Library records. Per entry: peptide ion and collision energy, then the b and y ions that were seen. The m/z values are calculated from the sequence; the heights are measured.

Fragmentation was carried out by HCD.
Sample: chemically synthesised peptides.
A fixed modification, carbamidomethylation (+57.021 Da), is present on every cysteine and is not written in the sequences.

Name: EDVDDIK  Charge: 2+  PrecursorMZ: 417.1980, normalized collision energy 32
- (147.113 73) y1
- (260.197 100) y2
- (375.224 23) y3
- (490.251 90) y4
- (589.319 33) y5
- (704.346 11) y6

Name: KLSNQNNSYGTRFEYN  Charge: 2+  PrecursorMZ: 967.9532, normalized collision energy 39
- (133.061 26) y1
- (242.186 51) b2
- (296.124 32) y2
- (329.218 51) b3
- (571.320 16) b5
- (829.384 15) y6
- (886.405 100) y7
- (1049.469 57) y8
- (1136.501 61) y9
- (1250.544 59) y10
- (1364.587 28) y11

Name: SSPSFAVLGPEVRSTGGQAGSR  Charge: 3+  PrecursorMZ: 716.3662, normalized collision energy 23
- (175.071 4) b2
- (175.119 4) y1
- (359.156 1) b4
- (506.225 2) b5
- (538.284 3) y11 2+
- (577.262 4) b6
- (632.311 3) y7
- (651.331 20) y13 2+
- (664.354 2) b13 2+
- (676.330 6) b7
- (679.842 100) y14 2+
- (707.870 19) b14 2+
- (736.384 50) y15 2+
- (785.918 30) y16 2+
- (786.904 3) b16 2+
- (789.414 14) b8
- (821.437 38) y17 2+
- (846.436 3) b9
- (879.444 9) b18 2+
- (894.971 15) y18 2+
- (938.487 8) y19 2+
- (943.474 3) b20 2+
- (943.488 3) b10
- (987.014 11) y20 2+

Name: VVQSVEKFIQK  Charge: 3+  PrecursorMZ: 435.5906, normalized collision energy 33
- (147.113 96) y1
- (199.144 59) b2
- (275.171 68) y2
- (327.203 7) b3
- (332.213 5) y5 2+
- (388.255 48) y3
- (396.734 8) y6 2+
- (414.235 7) b4
- (446.269 15) y7 2+
- (489.785 48) y8 2+
- (513.303 4) b5
- (535.324 100) y4
- (553.814 29) y9 2+
- (603.348 34) y10 2+
- (663.419 73) y5
- (792.461 86) y6
- (891.530 49) y7
- (978.562 96) y8
- (1106.620 3) y9

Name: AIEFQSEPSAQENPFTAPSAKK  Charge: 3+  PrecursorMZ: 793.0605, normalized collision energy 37
- (147.113 17) y1
- (185.128 76) b2
- (275.208 18) y2
- (314.171 46) b3
- (473.771 9) y9 2+
- (530.330 100) y5
- (601.367 42) y6
- (702.414 39) y7
- (786.904 17) y15 2+
- (805.373 21) b7
- (849.483 19) y8
- (902.425 22) b8
- (946.536 87) y9
- (1060.579 24) y10
- (1189.621 15) y11
- (1317.680 12) y12
- (1572.802 20) y15

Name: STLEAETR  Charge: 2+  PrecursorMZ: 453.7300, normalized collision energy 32
- (175.119 18) y1
- (189.087 28) b2
- (276.167 17) y2
- (302.171 1) b3
- (359.690 6) y6 2+
- (405.209 12) y3
- (476.246 80) y4
- (605.289 100) y5
- (718.373 82) y6
- (819.421 1) y7

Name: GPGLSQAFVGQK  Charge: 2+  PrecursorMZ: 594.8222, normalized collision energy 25
- (147.113 15) y1
- (155.081 22) b2
- (212.103 39) b3
- (275.171 5) y2
- (325.187 54) b4
- (332.193 48) y3
- (389.216 1) y7 2+
- (412.219 15) b5
- (431.261 20) y4
- (432.732 3) y8 2+
- (489.274 2) y9 2+
- (517.785 2) y10 2+
- (540.278 7) b6
- (566.311 32) y11 2+
- (578.330 23) y5
- (611.315 6) b7
- (649.367 30) y6
- (758.383 5) b8
- (777.425 24) y7
- (857.452 10) b9
- (864.457 100) y8
- (914.473 1) b10
- (977.541 7) y9
- (1034.563 23) y10
- (1042.532 4) b11

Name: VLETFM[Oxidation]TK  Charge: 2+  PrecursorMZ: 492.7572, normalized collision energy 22
- (147.113 2) y1
- (213.160 57) b2
- (248.160 2) y2
- (342.202 9) b3
- (386.681 3) y6 2+
- (395.196 3) y3
- (443.223 12) y7 2+
- (542.264 7) y4
- (590.318 2) b5
- (643.312 26) y5
- (772.355 100) y6
- (885.439 16) y7

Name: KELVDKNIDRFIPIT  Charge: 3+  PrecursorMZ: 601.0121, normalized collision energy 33
- (120.066 57) y1
- (233.150 8) y2
- (258.145 6) b2
- (330.202 29) y3
- (357.213 2) b6 2+
- (371.229 7) b3
- (431.245 3) y7 2+
- (470.297 7) b4
- (470.777 2) b8 2+
- (487.787 2) y8 2+
- (585.324 10) b5
- (606.341 10) b10 2+
- (666.370 9) y11 2+
- (679.875 29) b11 2+
- (713.419 7) b6
- (736.417 100) b12 2+
- (746.456 2) y6
- (772.446 3) y13 2+
- (784.943 19) b13 2+
- (841.485 15) b14 2+
- (861.483 5) y7
- (974.567 8) y8
- (1088.610 2) y9

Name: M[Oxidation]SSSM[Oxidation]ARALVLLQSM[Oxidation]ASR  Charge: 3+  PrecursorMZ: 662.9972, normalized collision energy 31
- (175.119 32) y1
- (235.075 37) b2
- (262.151 10) y2
- (322.107 6) b3
- (333.188 13) y3
- (348.161 9) y6 2+
- (404.703 15) y7 2+
- (427.678 30) b8 2+
- (480.223 13) y4
- (484.220 48) b9 2+
- (533.755 56) b10 2+
- (567.255 73) y5
- (590.297 21) b11 2+
- (695.314 100) y6
- (716.409 8) y13 2+
- (808.398 69) y7
- (833.442 22) y15 2+
- (876.958 60) y16 2+
- (921.482 43) y8
- (967.434 29) b9
- (1020.551 9) y9
- (1066.502 30) b10
- (1179.586 19) b11

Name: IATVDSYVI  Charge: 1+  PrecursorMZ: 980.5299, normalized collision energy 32
- (185.128 66) b2
- (231.170 25) y2
- (286.176 100) b3
- (385.245 23) b4
- (500.271 39) b5
- (587.304 25) b6